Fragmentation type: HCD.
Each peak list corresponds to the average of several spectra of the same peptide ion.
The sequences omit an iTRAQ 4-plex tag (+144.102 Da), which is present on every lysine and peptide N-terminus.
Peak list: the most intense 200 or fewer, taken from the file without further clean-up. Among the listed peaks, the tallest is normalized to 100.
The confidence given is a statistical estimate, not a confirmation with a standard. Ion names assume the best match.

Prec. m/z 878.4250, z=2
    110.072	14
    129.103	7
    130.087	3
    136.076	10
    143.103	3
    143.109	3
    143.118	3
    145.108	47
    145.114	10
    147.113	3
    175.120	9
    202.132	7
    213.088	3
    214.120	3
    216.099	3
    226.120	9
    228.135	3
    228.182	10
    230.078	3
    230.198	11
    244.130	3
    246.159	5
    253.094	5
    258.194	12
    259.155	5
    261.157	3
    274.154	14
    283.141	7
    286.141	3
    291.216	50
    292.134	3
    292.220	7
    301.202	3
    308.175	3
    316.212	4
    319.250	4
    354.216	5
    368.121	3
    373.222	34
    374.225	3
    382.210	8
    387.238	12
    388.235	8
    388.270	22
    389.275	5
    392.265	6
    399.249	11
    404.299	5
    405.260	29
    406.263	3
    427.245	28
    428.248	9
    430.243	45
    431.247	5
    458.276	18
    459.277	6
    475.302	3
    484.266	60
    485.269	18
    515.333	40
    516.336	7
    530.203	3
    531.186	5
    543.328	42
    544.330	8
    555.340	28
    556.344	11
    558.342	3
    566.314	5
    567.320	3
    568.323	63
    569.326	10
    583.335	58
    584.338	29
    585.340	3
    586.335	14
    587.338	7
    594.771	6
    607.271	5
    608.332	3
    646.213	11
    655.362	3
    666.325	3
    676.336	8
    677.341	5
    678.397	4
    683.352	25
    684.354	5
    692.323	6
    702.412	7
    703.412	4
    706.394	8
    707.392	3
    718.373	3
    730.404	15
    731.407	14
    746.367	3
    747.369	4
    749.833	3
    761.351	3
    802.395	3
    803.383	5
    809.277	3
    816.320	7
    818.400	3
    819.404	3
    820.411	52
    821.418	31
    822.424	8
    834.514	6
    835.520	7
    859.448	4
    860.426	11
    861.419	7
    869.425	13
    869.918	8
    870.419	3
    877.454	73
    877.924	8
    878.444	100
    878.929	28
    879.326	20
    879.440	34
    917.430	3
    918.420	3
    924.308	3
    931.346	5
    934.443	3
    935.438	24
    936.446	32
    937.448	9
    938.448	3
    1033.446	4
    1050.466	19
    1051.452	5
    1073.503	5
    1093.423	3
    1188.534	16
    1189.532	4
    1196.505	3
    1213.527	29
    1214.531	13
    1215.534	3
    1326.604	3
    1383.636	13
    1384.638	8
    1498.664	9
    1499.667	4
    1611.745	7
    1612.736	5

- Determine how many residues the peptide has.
  It has 12 residues.

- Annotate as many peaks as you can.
  m/z 291.216: y1 +K
m/z 405.260: y2 +N
m/z 568.323: y3 +Y
m/z 683.352: y4 +D
m/z 820.411: y5 +H
m/z 935.438: y6 +D
m/z 1050.466: y7 +D
m/z 1213.527: y8 +Y
m/z 607.271: y8(2+)
m/z 1326.604: y9 +I
m/z 1383.636: y10 +G
m/z 692.323: y10(2+)
m/z 1498.664: y11 +D
m/z 749.833: y11(2+)
m/z 258.194: b1 +I
m/z 373.222: b2 +D
m/z 430.243: b3 +G
m/z 543.328: b4 +I
m/z 706.394: b5 +Y
m/z 936.446: b7 +DD
m/z 1073.503: b8 +H
m/z 1188.534: b9 +D
m/z 594.771: b9(2+)
m/z 388.235: y2-NH3
m/z 666.325: y4-NH3
m/z 802.395: y5-H2O
m/z 917.430: y6-H2O
m/z 1033.446: y7-NH3
m/z 1196.505: y8-NH3
m/z 230.198: a1
m/z 515.333: a4
m/z 678.397: a5
m/z 869.425: parent-H2O(2+)
m/z 253.094: internal DH
m/z 286.141: internal DGI
m/z 368.121: internal DDH
m/z 530.203: internal HDYN
m/z 531.186: internal YDDH
m/z 110.072: imm(H)
m/z 136.076: imm(Y)
m/z 145.108: tag ion
m/z 292.220: y1 iso1
m/z 374.225: b2 iso1
m/z 406.263: y2 iso1
m/z 431.247: b3 iso1
m/z 516.336: a4 iso1
m/z 544.330: b4 iso1
m/z 569.326: y3 iso1
m/z 684.354: y4 iso1
m/z 707.392: b5 iso1
m/z 821.418: y5 iso1
m/z 822.424: y5 iso2
m/z 869.918: parent-H2O(2+) iso1
m/z 870.419: parent-H2O(2+) iso2
m/z 918.420: y6-H2O iso1
m/z 937.448: b7 iso1
m/z 938.448: b7 iso2
m/z 1051.452: y7 iso1
m/z 1189.532: b9 iso1
m/z 1214.531: y8 iso1
m/z 1215.534: y8 iso2
m/z 1384.638: y10 iso1
m/z 1499.667: y11 iso1

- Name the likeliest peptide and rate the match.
  - IDGIYDDHDYNK (99%)